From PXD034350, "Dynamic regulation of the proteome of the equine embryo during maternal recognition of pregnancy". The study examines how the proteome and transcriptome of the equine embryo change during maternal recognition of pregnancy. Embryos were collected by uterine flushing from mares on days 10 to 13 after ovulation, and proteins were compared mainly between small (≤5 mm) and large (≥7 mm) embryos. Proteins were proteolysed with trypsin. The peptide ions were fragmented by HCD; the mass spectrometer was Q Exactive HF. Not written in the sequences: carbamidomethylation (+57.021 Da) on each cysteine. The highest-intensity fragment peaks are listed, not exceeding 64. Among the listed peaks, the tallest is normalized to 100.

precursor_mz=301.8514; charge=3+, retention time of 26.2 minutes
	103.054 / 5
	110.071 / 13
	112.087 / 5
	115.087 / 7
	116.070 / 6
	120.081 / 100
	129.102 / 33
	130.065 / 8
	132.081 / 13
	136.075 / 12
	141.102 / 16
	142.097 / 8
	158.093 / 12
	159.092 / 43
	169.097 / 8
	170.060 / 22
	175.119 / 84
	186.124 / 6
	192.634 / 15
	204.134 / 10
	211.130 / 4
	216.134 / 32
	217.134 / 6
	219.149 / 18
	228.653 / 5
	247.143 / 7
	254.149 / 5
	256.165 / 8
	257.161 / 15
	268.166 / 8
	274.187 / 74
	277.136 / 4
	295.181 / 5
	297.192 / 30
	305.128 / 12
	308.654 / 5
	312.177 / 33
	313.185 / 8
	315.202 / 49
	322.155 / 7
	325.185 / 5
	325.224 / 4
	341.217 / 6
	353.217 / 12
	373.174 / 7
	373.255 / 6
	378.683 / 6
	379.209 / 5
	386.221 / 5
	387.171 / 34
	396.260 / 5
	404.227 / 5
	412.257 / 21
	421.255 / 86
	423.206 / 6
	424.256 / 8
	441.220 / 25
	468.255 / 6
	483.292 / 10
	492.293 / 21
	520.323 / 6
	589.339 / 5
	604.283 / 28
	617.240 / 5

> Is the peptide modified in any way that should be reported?
No, there is none to report.

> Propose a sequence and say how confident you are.
1. SKVPAFVR 0.99

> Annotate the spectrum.
- 112.087: imm. R-NH3
- 120.081: imm. F
- 141.102: int. PA-CO
- 158.093: y1-NH3
- 169.097: int. PA
- 175.119: y1
- 211.130: y3++
- 216.134: b2
- 219.149: int. FV-CO
- 247.143: int. FV
- 257.161: y2-NH3
- 268.166: int. VPA
- 274.187: y2
- 297.192: b3-H2O
- 315.202: b3
- 325.224: int. KVP
- 396.260: int. KVPA
- 404.227: y3-NH3
- 412.257: b4
- 421.255: y3
- 483.292: b5
- 492.293: y4
- 589.339: y5

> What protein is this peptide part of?
Phosphatidylinositol transfer protein beta isoform (PITPNB, A0A5F5PL45), residues 203 to 210 (shared; other genes: 1).

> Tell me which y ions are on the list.
y1, y2, y3, y4 and y5.